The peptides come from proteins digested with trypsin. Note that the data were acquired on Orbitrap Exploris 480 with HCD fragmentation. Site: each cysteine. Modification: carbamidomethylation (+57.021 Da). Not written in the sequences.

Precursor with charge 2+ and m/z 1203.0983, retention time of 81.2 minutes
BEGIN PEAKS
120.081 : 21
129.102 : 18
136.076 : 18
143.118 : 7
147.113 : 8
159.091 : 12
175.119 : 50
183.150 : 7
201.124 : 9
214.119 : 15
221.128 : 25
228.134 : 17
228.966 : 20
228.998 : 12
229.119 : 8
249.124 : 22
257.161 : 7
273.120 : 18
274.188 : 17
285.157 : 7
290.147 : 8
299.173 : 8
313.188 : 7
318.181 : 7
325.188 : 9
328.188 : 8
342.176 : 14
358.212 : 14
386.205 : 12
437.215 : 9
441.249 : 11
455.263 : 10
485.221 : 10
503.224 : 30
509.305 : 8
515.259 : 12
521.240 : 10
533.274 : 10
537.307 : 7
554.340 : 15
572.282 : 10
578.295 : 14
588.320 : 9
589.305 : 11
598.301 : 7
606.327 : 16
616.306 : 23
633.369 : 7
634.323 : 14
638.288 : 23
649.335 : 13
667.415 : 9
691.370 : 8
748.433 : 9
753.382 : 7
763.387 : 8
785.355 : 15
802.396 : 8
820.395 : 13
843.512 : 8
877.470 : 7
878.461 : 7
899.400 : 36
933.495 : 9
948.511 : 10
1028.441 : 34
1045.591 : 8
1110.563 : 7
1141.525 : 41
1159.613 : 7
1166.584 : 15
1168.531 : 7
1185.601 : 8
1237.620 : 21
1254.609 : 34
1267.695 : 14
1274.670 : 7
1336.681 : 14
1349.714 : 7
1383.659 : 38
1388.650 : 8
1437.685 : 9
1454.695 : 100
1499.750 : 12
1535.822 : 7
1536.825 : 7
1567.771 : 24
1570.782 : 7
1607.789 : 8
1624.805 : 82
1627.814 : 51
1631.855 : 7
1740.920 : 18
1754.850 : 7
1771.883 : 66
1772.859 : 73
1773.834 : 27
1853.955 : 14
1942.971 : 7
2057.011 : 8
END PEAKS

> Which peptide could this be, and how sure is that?
1. TFTGGGIFGIAELLEDFSNFNR (prob. 90%)

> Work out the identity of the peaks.
175.119 (y1 +R) | 899.400 (y7) | 1028.441 (y8 +E) | 1141.525 (y9 +L) | 1254.609 (y10 +L) | 1383.659 (y11 +E) | 1454.695 (y12 +A) | 1567.771 (y13 +I) | 1624.805 (y14 +G) | 1771.883 (y15 +F) | 249.124 (b2 +TF) | 521.240 (b6) | 634.323 (b7 +I) | 1437.685 (y12-NH3) | 1607.789 (y14-NH3) | 1754.850 (y15-NH3) | 503.224 (b6-H2O) | 616.306 (b7-H2O) | 763.387 (b8-H2O) | 820.395 (b9-H2O) | 933.495 (b10-H2O) | 221.128 (a2) | 606.327 (a7) | 228.134 (internal GGI) | 273.120 (internal TGGG) | 285.157 (internal GGGI) | 318.181 (internal GIF) | 120.081 (immonium F)

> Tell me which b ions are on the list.
b2, b6 and b7.

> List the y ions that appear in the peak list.
y1, y7, y8, y9, y10, y11, y12, y13, y14 and y15.

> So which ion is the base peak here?
For m/z 1454.695, the assignment is y12: the last 12 residues (AELLEDFSNFNR), charge 1+.

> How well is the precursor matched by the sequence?
The computed m/z is 1203.0922; the error is therefore +5.0 ppm.